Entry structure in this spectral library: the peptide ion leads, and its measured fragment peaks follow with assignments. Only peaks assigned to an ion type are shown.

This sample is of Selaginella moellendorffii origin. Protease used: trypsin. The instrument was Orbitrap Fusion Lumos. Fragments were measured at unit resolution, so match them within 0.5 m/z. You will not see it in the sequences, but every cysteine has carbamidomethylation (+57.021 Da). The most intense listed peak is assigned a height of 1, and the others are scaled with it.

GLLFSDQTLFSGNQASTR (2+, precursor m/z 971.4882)
434.42 / 0.09 (y_4)
562.45 / 0.09 (y_5)
676.54 / 0.12 (y_6)
733.54 / 0.35 (y_7)
734.57 / 0.15 (y_7 isotope)
820.59 / 1.00 (y_8)
821.66 / 0.55 (y_8 isotope)
830.29 / 0.17 (y_15^2)
862.71 / 0.15 (b_8)
949.67 / 0.19 (y_9-18)
957.75 / 0.28 (b_9-18)
958.76 / 0.12 (b_9-18 isotope)
1080.78 / 0.39 (y_10)
1081.79 / 0.27 (y_10 isotope)
1104.85 / 0.21 (b_10-18)
1122.83 / 0.32 (b_10)
1123.78 / 0.20 (b_10 isotope)
1181.81 / 0.20 (y_11)
1191.89 / 0.14 (b_11-18)
1192.91 / 0.10 (b_11-18 isotope)
1209.86 / 0.17 (b_11)
1210.97 / 0.15 (b_11 isotope)
1309.93 / 0.15 (y_12)
1311.00 / 0.10 (y_12 isotope)
Posterior probability: 99%

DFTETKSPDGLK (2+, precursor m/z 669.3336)
612.11 / 0.89 (y_11^2)
616.28 / 0.40 (y_6)
660.54 / 1.00 (parent-18^2)
744.55 / 0.22 (y_7)
845.67 / 0.57 (y_8)
974.73 / 0.27 (y_9)
1021.62 / 0.53 (b_9)
1075.81 / 0.33 (y_10)
Posterior probability: 99%

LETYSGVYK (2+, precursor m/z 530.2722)
409.45 / 0.03 (y_3)
466.47 / 0.04 (y_4)
489.32 / 0.02 (b_4-18)
521.58 / 1.00 (parent-18^2)
817.61 / 0.21 (y_7)
818.59 / 0.09 (y_7 isotope)
Posterior probability: 98%

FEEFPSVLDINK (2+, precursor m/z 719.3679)
277.20 / 0.10 (b_2)
374.27 / 0.09 (y_3)
406.28 / 0.20 (b_3)
489.36 / 0.10 (y_4)
525.40 / 0.08 (a_4)
553.44 / 0.27 (b_4)
554.35 / 0.09 (b_4 isotope)
602.43 / 0.13 (y_5)
650.59 / 0.09 (b_5)
788.60 / 0.08 (y_7)
836.59 / 0.08 (b_7)
885.69 / 1.00 (y_8)
886.68 / 0.61 (y_8 isotope)
1032.77 / 0.20 (y_9)
1033.69 / 0.14 (y_9 isotope)
1064.74 / 0.10 (b_9)
1161.90 / 0.25 (y_10)
1162.80 / 0.18 (y_10 isotope)
Posterior probability: 99%

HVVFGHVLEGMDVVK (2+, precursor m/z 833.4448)
648.53 / 0.32 (y_6)
715.63 / 0.31 (y_13^2)
760.67 / 0.24 (b_14^2 or y_7-17)
765.31 / 0.50 (y_14^2)
776.65 / 0.67 (b_7)
824.79 / 1.00 (parent-18^2)
871.73 / 0.24 (b_8-18)
890.67 / 0.64 (y_8)
989.63 / 0.56 (y_9)
990.73 / 0.32 (y_9 isotope)
1018.82 / 0.36 (b_9)
1126.89 / 0.27 (y_10)
1183.85 / 0.64 (y_11)
1184.86 / 0.27 (y_11 isotope)
1331.00 / 0.53 (y_12)
1332.06 / 0.39 (y_12 isotope)
1430.05 / 0.83 (y_13)
1431.03 / 0.54 (y_13 isotope)
Posterior probability: 99%